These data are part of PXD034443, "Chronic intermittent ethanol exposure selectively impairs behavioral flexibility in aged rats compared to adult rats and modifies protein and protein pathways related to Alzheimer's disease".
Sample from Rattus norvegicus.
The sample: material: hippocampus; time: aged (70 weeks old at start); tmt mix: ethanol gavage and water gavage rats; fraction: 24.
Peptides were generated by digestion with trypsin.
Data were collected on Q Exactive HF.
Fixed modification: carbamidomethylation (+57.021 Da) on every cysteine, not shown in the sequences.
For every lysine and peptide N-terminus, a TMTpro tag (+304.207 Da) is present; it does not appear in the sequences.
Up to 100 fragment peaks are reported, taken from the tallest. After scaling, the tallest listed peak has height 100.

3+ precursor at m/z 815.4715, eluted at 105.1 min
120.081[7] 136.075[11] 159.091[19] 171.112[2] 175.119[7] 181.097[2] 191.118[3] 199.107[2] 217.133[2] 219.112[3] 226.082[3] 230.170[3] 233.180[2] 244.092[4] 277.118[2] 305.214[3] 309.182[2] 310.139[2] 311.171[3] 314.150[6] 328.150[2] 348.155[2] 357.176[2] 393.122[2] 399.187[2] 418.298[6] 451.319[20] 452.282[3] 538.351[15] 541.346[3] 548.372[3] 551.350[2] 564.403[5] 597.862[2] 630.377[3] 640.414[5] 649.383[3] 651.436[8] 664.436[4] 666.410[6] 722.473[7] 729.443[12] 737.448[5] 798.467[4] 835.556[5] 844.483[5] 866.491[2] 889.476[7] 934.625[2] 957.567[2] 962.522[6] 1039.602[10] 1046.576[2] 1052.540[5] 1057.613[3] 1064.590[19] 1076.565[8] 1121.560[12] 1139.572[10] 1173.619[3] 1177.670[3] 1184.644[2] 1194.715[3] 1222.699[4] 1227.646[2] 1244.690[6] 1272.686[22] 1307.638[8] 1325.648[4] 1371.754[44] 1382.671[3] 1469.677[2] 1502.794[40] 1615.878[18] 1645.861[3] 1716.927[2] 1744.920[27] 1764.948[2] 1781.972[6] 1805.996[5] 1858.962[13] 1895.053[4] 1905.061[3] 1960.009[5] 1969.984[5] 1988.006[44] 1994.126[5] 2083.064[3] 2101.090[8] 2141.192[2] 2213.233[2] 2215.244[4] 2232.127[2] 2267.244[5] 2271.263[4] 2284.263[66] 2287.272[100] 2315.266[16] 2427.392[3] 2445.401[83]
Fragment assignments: 175.119 [y1 +R], 541.346 [y5], 640.414 [y6 +V], 452.282 [b1 +F], 551.350 [b2 +V], 664.436 [b3 +L], 1227.646 [y11-NH3], 1222.699 [prec²⁺], 120.081 [imm F], 159.091 [imm W], 305.214 [tag ion]
Sequence: FVLPVSGPVPWGIEVPGVIR + a sodium ion in place of a proton (+21.982 Da) (site open) (prob. 0.35)